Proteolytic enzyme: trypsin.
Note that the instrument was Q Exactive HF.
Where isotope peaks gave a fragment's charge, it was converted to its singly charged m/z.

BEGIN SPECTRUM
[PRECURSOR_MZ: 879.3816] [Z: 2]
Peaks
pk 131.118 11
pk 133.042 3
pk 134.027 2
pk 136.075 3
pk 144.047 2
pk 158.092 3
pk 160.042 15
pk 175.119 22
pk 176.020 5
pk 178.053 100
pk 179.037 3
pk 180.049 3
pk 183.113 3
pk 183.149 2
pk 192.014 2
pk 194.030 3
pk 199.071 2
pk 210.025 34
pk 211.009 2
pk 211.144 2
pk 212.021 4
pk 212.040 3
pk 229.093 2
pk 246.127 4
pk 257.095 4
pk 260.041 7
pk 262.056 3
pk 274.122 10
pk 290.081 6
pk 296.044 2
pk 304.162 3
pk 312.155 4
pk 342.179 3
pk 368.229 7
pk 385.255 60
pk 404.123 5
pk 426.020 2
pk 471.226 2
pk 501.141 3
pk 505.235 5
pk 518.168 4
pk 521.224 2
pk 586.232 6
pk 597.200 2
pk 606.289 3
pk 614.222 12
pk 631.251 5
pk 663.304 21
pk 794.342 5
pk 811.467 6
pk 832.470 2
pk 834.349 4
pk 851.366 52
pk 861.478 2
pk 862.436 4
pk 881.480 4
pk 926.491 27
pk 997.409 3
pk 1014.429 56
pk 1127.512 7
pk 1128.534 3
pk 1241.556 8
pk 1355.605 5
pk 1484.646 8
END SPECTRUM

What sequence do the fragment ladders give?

The precursor has m/z 879.3816 and charge 2+, which gives a neutral mass of 1756.749 Da.

y-ion ladder, read starting at the C-terminus, from H2O plus a proton (19.018):
y1 175.119: +156.101 = R
y2 304.162: +129.043 = E
y4 505.235: +201.073 = a gap consistent with N + S
y5 606.289: +101.054 = T
y6 663.304: +57.015 = G
y7 794.342: +131.038 = M
y8 851.366: +57.024 = G
y9 1014.429: +163.063 = Y
y10 1127.512: +113.083 = L/I
y11 1241.556: +114.044 = N
y12 1355.605: +114.049 = N
y13 1484.646: +129.041 = E
From the end of the y ladder to the whole peptide (MH+): 273.11 = a gap consistent with C(+57.02) + L/I, or S + W

b-ion ladder, read starting at the N-terminus, from a single proton (1.007):
b2 274.122: +273.115 = a gap consistent with C(+57.02) + L/I, or S + W
b 631.251: +357.129 = unidentified residues

What the steps support is <gap 273.115>ENNLYGMGT<gap 201.073>ER; they leave the rest open. L = Leu or Ile.

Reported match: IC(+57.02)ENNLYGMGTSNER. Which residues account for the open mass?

The gap of 273.115 is IC(+57.02), calculated 273.115.
The gap of 201.073 is SN, calculated 201.075.
The peptide's calculated mass is 1756.751 Da.

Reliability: 99%
Marked peaks: immonium C(cam) (133.042) | immonium Y (136.075) | y1-NH3 (158.092) | y1 (175.119) | a2 (246.127) | b2 (274.122) | y2 (304.162) | int. NNL (342.179) | int. C(+57.02)EN (404.123) | y4 (505.235) | int. C(+57.02)ENN (518.168) | y5 (606.289) | b5-NH3 (614.222) | b5 (631.251) | y6 (663.304) | y7 (794.342) | y8 (851.366) | y9-NH3 (997.409) | y9 (1014.429) | y10 (1127.512) | y11 (1241.556) | y12 (1355.605) | y13 (1484.646)